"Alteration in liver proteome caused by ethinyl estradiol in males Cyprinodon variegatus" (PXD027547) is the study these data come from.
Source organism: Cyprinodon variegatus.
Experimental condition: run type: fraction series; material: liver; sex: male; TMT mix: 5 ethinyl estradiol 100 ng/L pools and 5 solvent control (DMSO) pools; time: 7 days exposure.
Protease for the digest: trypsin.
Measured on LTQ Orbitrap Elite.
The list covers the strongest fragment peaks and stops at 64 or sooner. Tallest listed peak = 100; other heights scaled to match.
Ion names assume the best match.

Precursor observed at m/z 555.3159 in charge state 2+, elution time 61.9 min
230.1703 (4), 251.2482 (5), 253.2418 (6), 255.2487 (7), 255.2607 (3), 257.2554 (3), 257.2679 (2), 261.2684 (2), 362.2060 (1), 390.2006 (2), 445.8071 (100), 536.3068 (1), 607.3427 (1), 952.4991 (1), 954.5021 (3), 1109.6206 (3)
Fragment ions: y2 = 536.3068, y3 = 607.3427, p = 1109.6206, intact tag = 230.1703
Top candidate: FLLEAC(cam)K(tmt), probability 45%